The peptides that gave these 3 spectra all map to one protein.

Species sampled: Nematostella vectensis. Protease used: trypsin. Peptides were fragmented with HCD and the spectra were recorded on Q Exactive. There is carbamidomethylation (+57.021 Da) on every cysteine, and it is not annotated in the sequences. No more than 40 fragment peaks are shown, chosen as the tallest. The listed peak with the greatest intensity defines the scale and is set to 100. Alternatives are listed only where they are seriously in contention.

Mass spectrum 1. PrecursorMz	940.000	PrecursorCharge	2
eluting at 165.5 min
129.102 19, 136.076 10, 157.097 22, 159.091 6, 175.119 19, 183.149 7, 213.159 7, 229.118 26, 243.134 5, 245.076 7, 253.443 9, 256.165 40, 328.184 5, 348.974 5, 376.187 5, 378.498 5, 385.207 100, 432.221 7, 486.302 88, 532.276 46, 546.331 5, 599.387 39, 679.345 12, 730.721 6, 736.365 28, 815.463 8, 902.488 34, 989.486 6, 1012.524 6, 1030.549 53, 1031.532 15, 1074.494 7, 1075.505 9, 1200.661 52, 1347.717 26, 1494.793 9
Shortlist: {"[Carbamyl]-IVEFFGIQSSELPTIR": "90%"}
Fragment annotation:
b3 385.207
y4 486.302
y9 1030.549
y11 1200.661
b4 532.276
b2 256.165
y5 599.387
y8 902.488
b6 736.365
int VE 229.118
y12 1347.717
b1 157.097
y1 175.119
a1 129.102
b5 679.345
y13 1494.793
y7 815.463
int VEF 376.187
int EL 243.134

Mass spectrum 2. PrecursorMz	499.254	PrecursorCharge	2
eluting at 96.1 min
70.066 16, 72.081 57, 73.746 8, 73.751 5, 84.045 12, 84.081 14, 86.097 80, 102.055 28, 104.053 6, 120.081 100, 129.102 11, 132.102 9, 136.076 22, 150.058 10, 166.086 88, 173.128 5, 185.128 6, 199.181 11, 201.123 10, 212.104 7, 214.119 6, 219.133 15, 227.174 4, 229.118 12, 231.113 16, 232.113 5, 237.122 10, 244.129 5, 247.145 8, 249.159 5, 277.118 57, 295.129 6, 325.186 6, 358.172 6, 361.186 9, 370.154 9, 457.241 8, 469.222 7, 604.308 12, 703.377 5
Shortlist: {"DKNVFVEF": "99%"}
Fragment annotation:
imm(F) 120.081
y1 166.086
y2-H2O 277.118
imm(V) 72.081
imm(E) 102.055
imm(K-NH3) 84.081
int VE 229.118
imm(E-H2O) 84.045
b5 604.308
int VE-CO 201.123
int NVF 361.186
int VF 247.145
b4 457.241
y2 295.129
int NV 214.119
b3 358.172
b2 244.129
b6 703.377

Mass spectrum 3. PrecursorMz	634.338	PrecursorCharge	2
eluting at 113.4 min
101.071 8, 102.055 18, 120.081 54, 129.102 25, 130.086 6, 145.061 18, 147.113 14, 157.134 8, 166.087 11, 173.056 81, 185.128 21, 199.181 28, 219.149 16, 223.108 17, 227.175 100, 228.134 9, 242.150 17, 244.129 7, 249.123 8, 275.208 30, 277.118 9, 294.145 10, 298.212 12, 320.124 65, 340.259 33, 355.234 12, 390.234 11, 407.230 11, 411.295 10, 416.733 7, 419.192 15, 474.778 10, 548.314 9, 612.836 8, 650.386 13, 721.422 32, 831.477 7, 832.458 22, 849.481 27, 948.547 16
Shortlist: {"[Carbamyl]-EFVQAFLDKK": "90%"}
Fragment annotation:
b1 173.056
b2 320.124
imm(F) 120.081
y6 721.422
y2 275.208
y7 849.481
y1-H2O 129.102
y7-NH3 832.458
imm(E) 102.055
a1 145.061
y8 948.547
b3 419.192
y1 147.113
y5 650.386
y3 390.234
y8++ 474.778
int VQ 228.134
y9++ 548.314
imm(Q) 101.071
y7-H2O 831.477
y7-NH3++ 416.733
int DK 244.129
y1-NH3 130.086

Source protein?
Protein disulfide-isomerase (NEMVEDRAFT_v1g118540, A7SHH5).

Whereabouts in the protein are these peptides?
IVEFFGIQSSELPTIR (297-312), EFVQAFLDKK (338-347), DKNVFVEF (382-389).

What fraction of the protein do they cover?
They cover 34 of 481 residues (7%).